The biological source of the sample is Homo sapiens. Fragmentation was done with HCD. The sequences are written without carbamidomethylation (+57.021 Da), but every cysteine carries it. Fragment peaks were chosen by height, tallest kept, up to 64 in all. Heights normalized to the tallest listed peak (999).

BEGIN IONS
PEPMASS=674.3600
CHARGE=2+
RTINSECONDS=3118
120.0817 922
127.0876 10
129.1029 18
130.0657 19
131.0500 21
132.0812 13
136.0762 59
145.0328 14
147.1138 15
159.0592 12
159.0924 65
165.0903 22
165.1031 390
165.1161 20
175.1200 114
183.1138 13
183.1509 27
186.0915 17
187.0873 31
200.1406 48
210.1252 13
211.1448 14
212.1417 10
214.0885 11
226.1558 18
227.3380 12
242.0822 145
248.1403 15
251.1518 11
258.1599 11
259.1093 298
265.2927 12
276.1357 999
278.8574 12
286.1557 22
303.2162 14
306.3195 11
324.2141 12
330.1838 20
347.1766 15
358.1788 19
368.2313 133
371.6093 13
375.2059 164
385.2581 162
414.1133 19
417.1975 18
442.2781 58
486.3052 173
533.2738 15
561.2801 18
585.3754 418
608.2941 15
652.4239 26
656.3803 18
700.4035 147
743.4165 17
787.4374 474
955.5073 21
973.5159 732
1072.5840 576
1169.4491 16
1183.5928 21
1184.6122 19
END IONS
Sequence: FQVWSDVTPLR (confident)
Molecular formula: C63H94N16O17 | Theoretical neutral mass: 1346.6983 Da | Error: +5.3 ppm | Bond coverage: 8 of 10 | From protein: 72 kDa type IV collagenase (MMP2, P08253) | Location: 148-158 | Organism: Homo sapiens | Observed mass: 1346.705 Da
What each peak is: y1 175.1200 | y3 385.2581 | y4 486.3052 | y5 585.3754 | y6 700.4035 | y7 787.4374 | y8 973.5159 | y9 1072.5840 | b2 276.1357 | b3 375.2059 | b4 561.2801 | y3-NH3 368.2313 | y8-H2O 955.5073 | b2-NH3 259.1093 | b3-NH3 358.1788 | a2 248.1403 | internal PL-CO 183.1509 | internal PL 211.1448 | internal VW-CO 258.1599 | internal VW 286.1557 | immonium F 120.0817 | immonium W 159.0924